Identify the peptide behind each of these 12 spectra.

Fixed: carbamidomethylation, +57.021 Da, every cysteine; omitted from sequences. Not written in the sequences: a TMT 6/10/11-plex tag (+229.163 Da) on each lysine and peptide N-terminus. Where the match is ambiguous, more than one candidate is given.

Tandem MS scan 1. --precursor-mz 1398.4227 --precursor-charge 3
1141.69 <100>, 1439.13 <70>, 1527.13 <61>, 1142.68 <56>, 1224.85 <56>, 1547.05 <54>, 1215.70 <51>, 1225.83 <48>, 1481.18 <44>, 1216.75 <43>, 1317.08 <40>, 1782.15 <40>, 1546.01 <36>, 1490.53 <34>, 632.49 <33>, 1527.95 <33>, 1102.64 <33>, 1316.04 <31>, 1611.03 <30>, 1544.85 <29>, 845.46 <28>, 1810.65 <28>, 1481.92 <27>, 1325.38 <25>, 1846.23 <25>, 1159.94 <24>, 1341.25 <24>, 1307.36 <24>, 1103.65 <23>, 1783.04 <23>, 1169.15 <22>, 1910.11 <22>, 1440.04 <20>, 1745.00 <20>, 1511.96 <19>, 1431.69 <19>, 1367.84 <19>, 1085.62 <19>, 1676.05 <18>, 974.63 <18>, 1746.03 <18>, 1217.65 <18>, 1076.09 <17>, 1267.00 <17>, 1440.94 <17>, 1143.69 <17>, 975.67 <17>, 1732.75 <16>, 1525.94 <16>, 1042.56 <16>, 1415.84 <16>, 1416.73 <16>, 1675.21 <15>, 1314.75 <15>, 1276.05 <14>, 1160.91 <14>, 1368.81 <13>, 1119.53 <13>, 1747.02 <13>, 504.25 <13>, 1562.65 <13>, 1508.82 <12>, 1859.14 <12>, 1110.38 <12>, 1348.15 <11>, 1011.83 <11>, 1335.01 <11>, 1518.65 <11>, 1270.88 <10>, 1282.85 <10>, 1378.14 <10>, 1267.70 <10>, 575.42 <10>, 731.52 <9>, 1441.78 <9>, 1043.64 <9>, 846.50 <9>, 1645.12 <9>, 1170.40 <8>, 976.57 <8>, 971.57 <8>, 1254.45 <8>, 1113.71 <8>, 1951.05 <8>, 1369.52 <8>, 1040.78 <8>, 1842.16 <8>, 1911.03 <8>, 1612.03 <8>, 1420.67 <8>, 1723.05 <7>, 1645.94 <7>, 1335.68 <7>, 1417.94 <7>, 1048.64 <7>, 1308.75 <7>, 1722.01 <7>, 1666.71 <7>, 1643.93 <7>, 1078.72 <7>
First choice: VVEREEAVPEASPVTQAGASVITVETVIQENVGAQK
Match confidence: 99%
PTMs: only the fixed ones
Cleavages seen: 22 of 35
Residues the ladder does not order: V1-E6, P9-E10, P13-V14, T15-Q16, G18-I22, Q35-K36
Fragment assignments: y2 504.25; y3 575.42; y4 632.49; y5 731.52; y6 845.46; y7 974.63; y8 1102.64; y9 1215.70; y10 1314.75; y11 1415.84; y12 1544.85; y13 1643.93; y14 1745.00; y24 2+ 1335.01; y25 2+ 1378.14; y28 2+ 1527.13; b6 971.57; b7 1042.56; b8 1141.69; b10 1367.84; b12 1525.94; b14 1722.01; b16 1951.05; b17 2+ 1011.83; b23 2+ 1276.05; b24 2+ 1325.38; b30 2+ 1675.21; y8-NH3 1085.62; y25-H2O 2+ 1369.52; b11-H2O 1420.67; b12-NH3 1508.82; y6 13C 846.50; b7 13C 1043.64; y8 13C 1103.65; b8 13C 1142.68; y9 13C 1216.75; b10 13C 1368.81; y11 13C 1416.73; y14 13C 1746.03

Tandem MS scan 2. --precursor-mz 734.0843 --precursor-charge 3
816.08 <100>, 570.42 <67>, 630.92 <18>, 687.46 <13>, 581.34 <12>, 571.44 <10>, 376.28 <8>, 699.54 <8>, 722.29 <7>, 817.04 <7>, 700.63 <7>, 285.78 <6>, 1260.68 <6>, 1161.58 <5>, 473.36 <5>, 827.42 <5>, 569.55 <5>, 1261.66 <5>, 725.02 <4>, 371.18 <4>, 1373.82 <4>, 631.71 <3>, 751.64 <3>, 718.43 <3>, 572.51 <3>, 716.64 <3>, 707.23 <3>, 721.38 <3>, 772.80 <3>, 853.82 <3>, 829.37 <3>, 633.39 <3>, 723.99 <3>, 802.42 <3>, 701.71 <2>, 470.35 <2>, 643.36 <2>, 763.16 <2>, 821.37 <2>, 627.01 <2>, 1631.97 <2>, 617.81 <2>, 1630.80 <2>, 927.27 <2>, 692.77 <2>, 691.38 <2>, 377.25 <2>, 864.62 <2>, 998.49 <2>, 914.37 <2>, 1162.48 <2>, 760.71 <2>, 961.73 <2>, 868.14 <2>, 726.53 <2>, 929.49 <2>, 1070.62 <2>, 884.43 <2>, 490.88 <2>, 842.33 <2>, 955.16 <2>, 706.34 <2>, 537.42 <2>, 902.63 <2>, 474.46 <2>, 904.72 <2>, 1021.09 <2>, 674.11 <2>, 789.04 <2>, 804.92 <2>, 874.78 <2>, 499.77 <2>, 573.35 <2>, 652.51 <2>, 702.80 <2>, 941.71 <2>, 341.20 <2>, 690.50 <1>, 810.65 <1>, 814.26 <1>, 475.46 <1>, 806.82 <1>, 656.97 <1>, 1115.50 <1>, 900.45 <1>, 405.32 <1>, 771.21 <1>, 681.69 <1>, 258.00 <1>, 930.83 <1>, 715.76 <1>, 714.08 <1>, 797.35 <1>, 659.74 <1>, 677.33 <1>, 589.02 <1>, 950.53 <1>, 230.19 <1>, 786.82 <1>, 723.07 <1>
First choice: NEVQLNAYVLQEPPK
Match confidence: 99%
PTMs: only the fixed ones
Cleavages seen: 6 of 14
Residues the ladder does not order: N1-Y8
Fragment assignments: y1 376.28; y3 570.42; y3 2+ 285.78; y4 699.54; y5 827.42; b8 1161.58; b8 2+ 581.34; b9 1260.68; b9 2+ 630.92; b10 1373.82; b10 2+ 687.46; b12 1630.80; b12 2+ 816.08; y1 13C 377.25; y3 13C 571.44; b8 13C 1162.48; b9 13C 1261.66; b12 13C 1631.97

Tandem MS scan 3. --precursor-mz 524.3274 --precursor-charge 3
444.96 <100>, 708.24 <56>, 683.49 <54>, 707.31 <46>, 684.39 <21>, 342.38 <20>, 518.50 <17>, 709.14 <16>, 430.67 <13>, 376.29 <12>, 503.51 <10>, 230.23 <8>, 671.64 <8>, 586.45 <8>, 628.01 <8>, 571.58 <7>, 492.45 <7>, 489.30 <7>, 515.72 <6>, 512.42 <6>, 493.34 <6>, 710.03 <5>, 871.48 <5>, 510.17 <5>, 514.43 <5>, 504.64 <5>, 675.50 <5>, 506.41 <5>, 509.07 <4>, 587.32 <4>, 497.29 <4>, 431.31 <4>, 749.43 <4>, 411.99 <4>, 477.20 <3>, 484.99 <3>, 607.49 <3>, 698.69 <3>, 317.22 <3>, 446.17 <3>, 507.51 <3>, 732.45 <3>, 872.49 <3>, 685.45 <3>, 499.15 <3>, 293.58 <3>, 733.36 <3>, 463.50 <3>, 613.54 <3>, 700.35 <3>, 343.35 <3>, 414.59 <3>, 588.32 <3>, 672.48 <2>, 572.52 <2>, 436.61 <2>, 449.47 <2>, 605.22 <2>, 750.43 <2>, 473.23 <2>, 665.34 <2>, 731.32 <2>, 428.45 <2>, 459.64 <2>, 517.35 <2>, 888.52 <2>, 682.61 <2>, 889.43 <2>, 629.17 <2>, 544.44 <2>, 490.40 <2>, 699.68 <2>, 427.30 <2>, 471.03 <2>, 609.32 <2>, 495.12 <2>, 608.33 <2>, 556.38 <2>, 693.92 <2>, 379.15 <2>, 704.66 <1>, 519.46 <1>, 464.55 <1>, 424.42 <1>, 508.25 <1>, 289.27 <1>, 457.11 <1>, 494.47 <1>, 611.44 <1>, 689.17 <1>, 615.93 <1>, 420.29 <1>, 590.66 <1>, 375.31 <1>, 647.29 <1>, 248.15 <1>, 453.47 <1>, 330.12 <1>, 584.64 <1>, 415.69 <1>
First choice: SISASGRPPLK
Match confidence: 99%
PTMs: only the fixed ones
Cleavages seen: 7 of 10
Residues the ladder does not order: I2-S3, A4-S5, P9-L10
Fragment assignments: y1 376.29; y3 586.45; y4 683.49; y4 2+ 342.38; y10 2+ 628.01; b1 317.22; b3 517.35; b5 675.50; b6 732.45; b7 2+ 444.96; precursor-H2O 3+ 518.50; y3 13C 587.32; y4 13C 684.39

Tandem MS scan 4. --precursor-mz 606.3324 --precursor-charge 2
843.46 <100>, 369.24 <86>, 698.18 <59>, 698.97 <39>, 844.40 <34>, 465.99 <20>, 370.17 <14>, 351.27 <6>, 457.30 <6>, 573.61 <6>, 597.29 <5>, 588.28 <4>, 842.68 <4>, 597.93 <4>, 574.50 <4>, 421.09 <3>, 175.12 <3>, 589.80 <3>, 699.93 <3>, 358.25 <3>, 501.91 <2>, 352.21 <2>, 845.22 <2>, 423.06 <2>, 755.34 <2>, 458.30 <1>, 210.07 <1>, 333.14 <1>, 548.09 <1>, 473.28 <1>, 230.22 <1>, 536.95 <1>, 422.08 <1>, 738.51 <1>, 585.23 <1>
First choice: QVPSSDPPR
Match confidence: 95%
PTMs: only the fixed ones
Cleavages seen: 4 of 8
Residues the ladder does not order: P3-D6
Fragment assignments: y1 175.12; y3 369.24; b1 358.25; b2 457.30; b6 843.46; y3-H2O 351.27; precursor-H2O 2+ 597.29; y3 13C 370.17; b2 13C 458.30; b6 13C 844.40

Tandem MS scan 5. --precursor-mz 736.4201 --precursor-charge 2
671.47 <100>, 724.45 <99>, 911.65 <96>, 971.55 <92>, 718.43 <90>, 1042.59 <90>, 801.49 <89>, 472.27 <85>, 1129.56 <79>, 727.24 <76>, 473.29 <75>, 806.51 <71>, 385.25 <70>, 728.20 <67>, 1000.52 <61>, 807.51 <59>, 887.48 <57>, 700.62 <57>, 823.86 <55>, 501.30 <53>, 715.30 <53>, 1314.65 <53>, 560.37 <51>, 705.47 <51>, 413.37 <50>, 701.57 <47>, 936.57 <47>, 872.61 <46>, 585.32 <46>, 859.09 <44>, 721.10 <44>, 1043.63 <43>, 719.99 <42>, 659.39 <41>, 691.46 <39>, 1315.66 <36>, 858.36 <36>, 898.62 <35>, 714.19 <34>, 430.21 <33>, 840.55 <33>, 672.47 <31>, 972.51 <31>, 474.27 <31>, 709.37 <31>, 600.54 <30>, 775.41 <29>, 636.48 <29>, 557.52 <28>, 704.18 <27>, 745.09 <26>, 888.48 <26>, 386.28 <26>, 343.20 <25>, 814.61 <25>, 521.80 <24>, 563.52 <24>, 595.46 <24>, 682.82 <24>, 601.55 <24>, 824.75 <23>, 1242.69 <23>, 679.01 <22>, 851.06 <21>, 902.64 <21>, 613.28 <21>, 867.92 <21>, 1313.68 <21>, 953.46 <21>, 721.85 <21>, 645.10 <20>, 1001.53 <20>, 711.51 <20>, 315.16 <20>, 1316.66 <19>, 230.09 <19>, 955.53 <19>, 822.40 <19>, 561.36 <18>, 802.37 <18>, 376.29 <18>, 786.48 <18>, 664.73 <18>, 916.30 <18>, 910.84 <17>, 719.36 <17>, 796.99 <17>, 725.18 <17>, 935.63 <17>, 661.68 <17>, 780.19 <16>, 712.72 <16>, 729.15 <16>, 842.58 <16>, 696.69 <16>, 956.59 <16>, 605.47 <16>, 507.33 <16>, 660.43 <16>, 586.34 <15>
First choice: LEISEAVAPGTR
Match confidence: 99%
PTMs: only the fixed ones
Cleavages seen: 7 of 11
Residues the ladder does not order: S4-E5, P9-R12
Fragment assignments: y4 430.21; y5 501.30; y7 671.47; y9 887.48; y10 1000.52; y11 1129.56; b1 343.20; b2 472.27; b3 585.32; b5 801.49; b6 872.61; b7 971.55; b8 1042.59; b7-H2O 953.46; a1 or y3-H2O 315.16; precursor-H2O 2+ 727.24; b3 13C 586.34; b5 13C 802.37; y9 13C 888.48; b7 13C 972.51; y10 13C 1001.53; b8 13C 1043.63

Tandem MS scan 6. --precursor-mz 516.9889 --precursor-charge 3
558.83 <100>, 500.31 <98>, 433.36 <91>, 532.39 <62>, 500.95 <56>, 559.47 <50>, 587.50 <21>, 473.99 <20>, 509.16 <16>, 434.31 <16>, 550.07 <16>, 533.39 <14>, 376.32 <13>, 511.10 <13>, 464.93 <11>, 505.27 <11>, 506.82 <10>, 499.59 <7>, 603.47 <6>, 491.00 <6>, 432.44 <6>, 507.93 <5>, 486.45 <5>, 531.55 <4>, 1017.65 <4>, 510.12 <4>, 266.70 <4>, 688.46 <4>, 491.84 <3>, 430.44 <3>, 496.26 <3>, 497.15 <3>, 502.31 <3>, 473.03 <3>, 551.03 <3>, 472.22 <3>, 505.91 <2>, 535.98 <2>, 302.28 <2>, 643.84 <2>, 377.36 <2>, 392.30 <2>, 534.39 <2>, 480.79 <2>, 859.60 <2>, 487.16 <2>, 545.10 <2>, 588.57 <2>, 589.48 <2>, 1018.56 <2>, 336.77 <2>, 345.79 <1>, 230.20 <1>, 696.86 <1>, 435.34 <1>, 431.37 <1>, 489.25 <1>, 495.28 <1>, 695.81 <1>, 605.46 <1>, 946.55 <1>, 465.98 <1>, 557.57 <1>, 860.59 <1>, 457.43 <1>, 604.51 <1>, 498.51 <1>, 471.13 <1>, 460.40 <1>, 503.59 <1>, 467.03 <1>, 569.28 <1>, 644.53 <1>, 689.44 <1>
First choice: IVFVGNSAVGK
Match confidence: 99%
PTMs: only the fixed ones
Cleavages seen: 6 of 10
Residues the ladder does not order: I1-V4, G5-N6
Fragment assignments: y1 376.32; y2 433.36; y3 532.39; y3 2+ 266.70; y4 603.47; y4 2+ 302.28; b4 688.46; b6 2+ 430.44; b7 2+ 473.99; b8 1017.65; b8 2+ 509.16; b9 2+ 558.83; b10 2+ 587.50; b7-H2O 2+ 464.93; b8-H2O 2+ 500.31; b9-H2O 2+ 550.07; precursor-H2O 3+ 511.10; y1 13C 377.36; y2 13C 434.31; y3 13C 533.39; y4 13C 604.51; b4 13C 689.44; b8 13C 1018.56

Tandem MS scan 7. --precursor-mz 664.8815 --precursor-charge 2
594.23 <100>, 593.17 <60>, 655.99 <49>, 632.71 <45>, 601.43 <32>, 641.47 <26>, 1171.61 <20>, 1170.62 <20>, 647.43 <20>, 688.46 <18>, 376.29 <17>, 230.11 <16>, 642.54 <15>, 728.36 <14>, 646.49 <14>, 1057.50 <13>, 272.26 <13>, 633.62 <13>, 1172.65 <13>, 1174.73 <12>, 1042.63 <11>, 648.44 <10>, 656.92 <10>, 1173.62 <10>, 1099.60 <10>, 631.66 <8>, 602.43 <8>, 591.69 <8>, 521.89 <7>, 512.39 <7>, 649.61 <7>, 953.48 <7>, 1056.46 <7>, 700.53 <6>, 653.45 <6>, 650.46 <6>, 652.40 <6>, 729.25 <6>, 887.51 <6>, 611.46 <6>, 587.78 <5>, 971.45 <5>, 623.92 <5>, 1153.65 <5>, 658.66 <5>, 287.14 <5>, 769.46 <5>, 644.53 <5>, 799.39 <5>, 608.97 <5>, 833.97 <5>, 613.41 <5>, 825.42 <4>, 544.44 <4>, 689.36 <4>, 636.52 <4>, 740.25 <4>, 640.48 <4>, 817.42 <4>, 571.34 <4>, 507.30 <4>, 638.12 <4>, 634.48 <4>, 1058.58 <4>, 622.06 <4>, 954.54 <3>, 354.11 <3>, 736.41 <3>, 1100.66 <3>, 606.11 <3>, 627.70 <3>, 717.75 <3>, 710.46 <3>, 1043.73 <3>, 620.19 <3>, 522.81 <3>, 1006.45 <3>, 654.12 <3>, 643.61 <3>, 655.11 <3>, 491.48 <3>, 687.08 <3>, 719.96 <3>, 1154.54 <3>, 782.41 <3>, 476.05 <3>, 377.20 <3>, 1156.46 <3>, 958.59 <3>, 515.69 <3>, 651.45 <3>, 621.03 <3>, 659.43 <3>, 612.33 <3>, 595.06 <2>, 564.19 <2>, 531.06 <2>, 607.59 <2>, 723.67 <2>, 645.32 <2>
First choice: GPQESPQK
Match confidence: 95%
PTMs: only the fixed ones
Cleavages seen: 6 of 7
Residues the ladder does not order: P2-Q3
Fragment assignments: y1 376.29; y3 601.43; y4 688.46; y5 817.42; y7 1042.63; b1 287.14; b3 512.39; b4 641.47; b5 728.36; b6 825.42; b7 953.48; b5-H2O 710.46; a4 613.41; precursor-H2O 2+ 655.99; y1 13C 377.20; y3 13C 602.43; y4 13C 689.36; b5 13C 729.25; b7 13C 954.54; y7 13C 1043.73

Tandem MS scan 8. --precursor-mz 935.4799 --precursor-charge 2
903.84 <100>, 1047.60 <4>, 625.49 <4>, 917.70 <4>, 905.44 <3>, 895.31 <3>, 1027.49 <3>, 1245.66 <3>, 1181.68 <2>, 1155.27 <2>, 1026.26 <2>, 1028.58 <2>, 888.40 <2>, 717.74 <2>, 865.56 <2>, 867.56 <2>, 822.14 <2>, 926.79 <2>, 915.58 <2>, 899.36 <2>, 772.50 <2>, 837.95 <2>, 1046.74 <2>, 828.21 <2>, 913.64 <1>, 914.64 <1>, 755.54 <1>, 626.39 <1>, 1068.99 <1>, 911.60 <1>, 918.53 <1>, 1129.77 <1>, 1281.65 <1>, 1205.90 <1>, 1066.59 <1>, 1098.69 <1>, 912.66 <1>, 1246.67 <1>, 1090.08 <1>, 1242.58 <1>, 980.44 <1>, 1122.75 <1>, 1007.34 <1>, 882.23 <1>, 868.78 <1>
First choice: M(ox)VLTNYMFPQQPR
Match confidence: 90%
PTMs: oxidation on M1
Cleavages seen: 2 of 12
Residues the ladder does not order: M1-Y6, M7-F8, P9-R13
Fragment assignments: y5 625.49; y7 903.84; b8 1245.66; y5 13C 626.39; b8 13C 1246.67

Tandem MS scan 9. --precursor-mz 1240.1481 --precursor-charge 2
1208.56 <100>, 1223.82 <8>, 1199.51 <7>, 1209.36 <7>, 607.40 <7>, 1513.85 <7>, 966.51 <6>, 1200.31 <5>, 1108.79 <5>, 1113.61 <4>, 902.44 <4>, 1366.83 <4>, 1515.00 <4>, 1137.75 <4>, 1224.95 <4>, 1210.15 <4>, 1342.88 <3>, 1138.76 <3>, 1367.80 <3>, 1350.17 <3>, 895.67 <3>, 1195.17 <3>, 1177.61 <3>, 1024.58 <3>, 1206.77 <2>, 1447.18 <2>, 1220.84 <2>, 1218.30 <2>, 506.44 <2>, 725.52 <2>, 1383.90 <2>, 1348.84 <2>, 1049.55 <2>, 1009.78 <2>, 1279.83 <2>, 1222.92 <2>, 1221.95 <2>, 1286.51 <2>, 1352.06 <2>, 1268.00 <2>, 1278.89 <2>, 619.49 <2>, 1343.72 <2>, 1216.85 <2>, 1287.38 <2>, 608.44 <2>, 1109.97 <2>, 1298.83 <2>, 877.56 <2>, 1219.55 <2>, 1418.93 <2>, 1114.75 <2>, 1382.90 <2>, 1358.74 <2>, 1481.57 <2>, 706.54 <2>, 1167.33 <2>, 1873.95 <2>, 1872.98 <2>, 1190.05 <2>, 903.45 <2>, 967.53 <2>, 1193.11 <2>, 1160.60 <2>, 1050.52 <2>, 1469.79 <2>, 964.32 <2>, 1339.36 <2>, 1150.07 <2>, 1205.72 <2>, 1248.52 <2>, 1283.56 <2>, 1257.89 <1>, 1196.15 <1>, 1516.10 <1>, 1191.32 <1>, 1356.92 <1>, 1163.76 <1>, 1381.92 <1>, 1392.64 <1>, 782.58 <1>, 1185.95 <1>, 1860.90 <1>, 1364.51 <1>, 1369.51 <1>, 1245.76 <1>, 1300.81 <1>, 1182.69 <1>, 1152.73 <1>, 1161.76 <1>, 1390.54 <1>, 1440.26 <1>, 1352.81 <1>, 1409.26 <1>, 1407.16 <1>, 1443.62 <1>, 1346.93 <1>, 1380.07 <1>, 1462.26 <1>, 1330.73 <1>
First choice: LYLSGNFLTQFPM(ox)DLYVGR
Match confidence: 99%
PTMs: oxidation on M13
Cleavages seen: 6 of 18
Residues the ladder does not order: L1-Y2, L3-F7, T9-Q10, P12-D14, L15-R19
Fragment assignments: y5 607.40; y8 966.51; y9 1113.61; b2 506.44; b7 1024.58; b8 1137.75; b10 1366.83; b11 1513.85; b9-H2O 1220.84; b10-H2O 1348.84; y5 13C 608.44; y8 13C 967.53; y9 13C 1114.75; b8 13C 1138.76; b9-H2O 13C 1221.95; b10 13C 1367.80; b11 13C 1515.00

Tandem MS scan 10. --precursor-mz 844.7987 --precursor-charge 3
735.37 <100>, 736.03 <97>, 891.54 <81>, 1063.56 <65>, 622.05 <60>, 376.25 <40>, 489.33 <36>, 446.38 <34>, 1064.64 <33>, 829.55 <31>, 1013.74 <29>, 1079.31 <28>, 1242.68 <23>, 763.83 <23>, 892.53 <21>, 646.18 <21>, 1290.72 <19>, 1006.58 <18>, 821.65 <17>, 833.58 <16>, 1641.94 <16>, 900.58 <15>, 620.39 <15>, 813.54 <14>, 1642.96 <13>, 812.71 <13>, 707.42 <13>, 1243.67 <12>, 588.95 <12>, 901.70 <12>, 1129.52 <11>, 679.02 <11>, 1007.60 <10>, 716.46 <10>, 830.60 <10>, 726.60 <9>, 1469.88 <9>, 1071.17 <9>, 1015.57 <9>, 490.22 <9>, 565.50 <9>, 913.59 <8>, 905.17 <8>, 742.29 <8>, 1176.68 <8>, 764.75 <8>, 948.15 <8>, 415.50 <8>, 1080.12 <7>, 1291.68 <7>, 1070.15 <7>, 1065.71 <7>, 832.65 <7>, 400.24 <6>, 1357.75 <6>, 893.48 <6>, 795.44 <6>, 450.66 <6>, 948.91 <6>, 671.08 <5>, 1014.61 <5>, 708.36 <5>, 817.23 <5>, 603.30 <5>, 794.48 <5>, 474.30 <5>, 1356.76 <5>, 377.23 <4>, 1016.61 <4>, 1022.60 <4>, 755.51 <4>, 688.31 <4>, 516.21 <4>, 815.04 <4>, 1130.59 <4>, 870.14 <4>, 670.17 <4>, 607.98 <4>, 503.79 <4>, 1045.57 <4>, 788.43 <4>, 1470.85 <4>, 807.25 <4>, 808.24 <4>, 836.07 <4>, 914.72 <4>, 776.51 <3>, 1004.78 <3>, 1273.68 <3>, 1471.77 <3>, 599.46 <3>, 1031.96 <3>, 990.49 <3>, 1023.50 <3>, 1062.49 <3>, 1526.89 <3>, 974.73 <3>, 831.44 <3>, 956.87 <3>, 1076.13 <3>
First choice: MIELLADNINLGDPSSMLK
Match confidence: 99%
PTMs: only the fixed ones
Cleavages seen: 16 of 18
Residues the ladder does not order: M1-I2, E3-L4
Fragment assignments: y1 376.25; y2 489.33; y3 620.39; y4 707.42; y5 794.48; y6 891.54; y7 1006.58; y7 2+ 503.79; y8 1063.56; y9 1176.68; y9 2+ 588.95; y10 1290.72; y10 2+ 646.18; b2 474.30; b4 716.46; b5 829.55; b6 900.58; b7 1015.57; b8 1129.52; b8 2+ 565.50; b9 1242.68; b9 2+ 622.05; b10 1356.76; b10 2+ 679.02; b11 1469.88; b11 2+ 735.37; b12 1526.89; b12 2+ 763.83; b13 1641.94; b13 2+ 821.65; b14 2+ 870.14; b15 2+ 913.59; b17 2+ 1022.60; b18 2+ 1079.31; y5-H2O 776.51; y8-H2O 1045.57; y10-NH3 1273.68; b11-H2O 2+ 726.60; b13-H2O 2+ 812.71; b17-H2O 2+ 1013.74; a2 or y6 2+ 446.38; y1 13C 377.23; y2 13C 490.22; y4 13C 708.36; b5 13C 830.60; y6 13C 892.53; y7 13C 1007.60; b7 13C 1016.61; y8 13C 1064.64; b8 13C 1130.59; b9 13C 1243.67; y10 13C 1291.68; b11 13C 1470.85; b13 13C 1642.96

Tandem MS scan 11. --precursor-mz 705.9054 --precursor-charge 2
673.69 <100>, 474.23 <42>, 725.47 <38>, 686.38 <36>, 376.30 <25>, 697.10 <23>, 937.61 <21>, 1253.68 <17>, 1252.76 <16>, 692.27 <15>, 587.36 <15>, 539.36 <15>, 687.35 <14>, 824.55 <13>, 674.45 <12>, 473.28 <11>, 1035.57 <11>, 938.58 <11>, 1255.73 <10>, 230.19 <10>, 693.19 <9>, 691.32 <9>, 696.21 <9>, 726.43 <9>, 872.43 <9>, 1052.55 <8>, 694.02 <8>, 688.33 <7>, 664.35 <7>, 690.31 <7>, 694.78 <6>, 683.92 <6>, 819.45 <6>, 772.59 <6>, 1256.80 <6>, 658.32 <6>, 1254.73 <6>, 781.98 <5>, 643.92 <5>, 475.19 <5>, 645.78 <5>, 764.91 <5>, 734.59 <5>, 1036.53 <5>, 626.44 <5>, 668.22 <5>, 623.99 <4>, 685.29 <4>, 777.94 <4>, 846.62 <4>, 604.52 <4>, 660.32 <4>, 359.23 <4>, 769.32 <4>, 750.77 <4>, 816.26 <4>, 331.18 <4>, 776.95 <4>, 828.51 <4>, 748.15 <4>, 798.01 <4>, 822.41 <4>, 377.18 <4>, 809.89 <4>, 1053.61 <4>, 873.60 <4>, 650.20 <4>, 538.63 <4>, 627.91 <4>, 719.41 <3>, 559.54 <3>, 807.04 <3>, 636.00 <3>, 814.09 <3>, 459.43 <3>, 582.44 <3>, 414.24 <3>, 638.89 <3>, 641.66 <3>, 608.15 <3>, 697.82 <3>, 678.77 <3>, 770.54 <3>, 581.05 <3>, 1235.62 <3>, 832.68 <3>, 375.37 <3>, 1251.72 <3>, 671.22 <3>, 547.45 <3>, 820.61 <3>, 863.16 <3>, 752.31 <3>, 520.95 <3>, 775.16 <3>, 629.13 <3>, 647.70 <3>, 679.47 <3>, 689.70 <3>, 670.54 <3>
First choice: EDLVWYK
Match confidence: 99%
PTMs: only the fixed ones
Cleavages seen: 6 of 6
Residues the ladder does not order: none
Fragment assignments: y1 376.30; y2 539.36; y3 725.47; y4 824.55; y5 937.61; y6 1052.55; b2 474.23; b3 587.36; b4 686.38; b5 872.43; b6 1035.57; a1 331.18; precursor-H2O 2+ 697.10; y1 13C 377.18; b2 13C 475.19; b4 13C 687.35; y3 13C 726.43; b5 13C 873.60; y5 13C 938.58; b6 13C 1036.53; y6 13C 1053.61

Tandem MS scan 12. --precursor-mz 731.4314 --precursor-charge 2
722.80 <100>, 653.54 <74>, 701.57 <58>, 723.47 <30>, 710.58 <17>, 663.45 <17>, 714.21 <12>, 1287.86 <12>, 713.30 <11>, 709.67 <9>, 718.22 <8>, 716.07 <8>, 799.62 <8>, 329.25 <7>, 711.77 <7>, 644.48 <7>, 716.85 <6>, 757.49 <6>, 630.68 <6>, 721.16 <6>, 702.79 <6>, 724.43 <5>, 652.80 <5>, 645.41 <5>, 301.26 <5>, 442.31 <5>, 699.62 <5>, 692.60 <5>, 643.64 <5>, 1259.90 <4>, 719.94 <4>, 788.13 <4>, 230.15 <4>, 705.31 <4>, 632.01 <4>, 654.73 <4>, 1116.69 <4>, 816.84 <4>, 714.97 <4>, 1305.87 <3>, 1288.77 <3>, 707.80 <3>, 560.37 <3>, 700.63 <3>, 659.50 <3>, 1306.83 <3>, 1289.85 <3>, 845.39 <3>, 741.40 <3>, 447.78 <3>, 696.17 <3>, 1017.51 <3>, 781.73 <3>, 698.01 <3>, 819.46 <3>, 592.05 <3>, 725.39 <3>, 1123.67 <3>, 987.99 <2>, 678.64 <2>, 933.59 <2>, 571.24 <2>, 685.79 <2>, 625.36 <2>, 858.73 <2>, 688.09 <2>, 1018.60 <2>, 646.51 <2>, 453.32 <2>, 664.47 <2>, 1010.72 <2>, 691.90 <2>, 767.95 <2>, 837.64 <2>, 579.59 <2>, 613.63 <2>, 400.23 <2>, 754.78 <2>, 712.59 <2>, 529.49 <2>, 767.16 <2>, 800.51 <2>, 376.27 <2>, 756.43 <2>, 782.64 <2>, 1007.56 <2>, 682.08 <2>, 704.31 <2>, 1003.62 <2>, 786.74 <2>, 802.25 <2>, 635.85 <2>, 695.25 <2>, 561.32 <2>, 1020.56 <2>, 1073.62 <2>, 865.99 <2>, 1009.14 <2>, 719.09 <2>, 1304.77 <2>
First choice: VLSNRPIMFR
Match confidence: 99%
PTMs: only the fixed ones
Cleavages seen: 7 of 9
Residues the ladder does not order: P6-I7, M8-F9
Fragment assignments: y3 453.32; y5 663.45; y6 819.46; y7 933.59; b1 329.25; b2 442.31; b3 529.49; b5 799.62; b9 1287.86; y9-NH3 1116.69; b8-NH3 1123.67; a1 301.26; precursor-H2O 2+ 722.80; y5 13C 664.47; b5 13C 800.51; b9 13C 1288.77

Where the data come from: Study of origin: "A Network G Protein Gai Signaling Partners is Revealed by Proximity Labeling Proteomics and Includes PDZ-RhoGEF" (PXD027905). The sample derives from Homo sapiens. Digestion enzyme: trypsin. The spectra come from Orbitrap Fusion, and fragmentation was by CID. Fragment m/z values are accurate only to about 0.5.